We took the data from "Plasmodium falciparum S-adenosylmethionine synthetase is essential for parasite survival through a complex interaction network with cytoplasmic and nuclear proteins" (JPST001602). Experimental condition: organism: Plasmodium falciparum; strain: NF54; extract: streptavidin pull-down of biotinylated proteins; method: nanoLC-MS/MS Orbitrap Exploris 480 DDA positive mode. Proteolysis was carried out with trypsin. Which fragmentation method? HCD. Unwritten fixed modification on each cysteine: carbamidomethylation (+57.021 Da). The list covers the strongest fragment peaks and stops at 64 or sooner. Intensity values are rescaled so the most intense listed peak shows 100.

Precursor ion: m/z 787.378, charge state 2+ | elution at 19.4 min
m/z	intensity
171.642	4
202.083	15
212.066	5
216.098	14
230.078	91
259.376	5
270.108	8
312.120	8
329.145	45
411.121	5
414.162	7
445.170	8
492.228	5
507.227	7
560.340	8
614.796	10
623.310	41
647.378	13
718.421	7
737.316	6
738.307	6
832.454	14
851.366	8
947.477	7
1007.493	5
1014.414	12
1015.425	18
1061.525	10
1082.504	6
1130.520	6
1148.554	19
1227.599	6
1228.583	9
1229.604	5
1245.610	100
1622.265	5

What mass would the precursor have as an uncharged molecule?
By the relation M = (m/z − 1.00728) × 2, M is 1572.741 Da.

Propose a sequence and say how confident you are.
- NDVPSNDNASSLNVK 99%

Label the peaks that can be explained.
m/z 202.083: a2
m/z 212.066: b2-H2O
m/z 230.078: b2
m/z 312.120: b3-NH3
m/z 329.145: b3
m/z 414.162: internal PSND
m/z 560.340: y5
m/z 614.796: y12-NH3^2
m/z 623.310: y12^2
m/z 647.378: y6
m/z 718.421: y7
m/z 832.454: y8
m/z 947.477: y9
m/z 1014.414: b10
m/z 1061.525: y10
m/z 1148.554: y11
m/z 1227.599: y12-H2O
m/z 1228.583: y12-NH3
m/z 1245.610: y12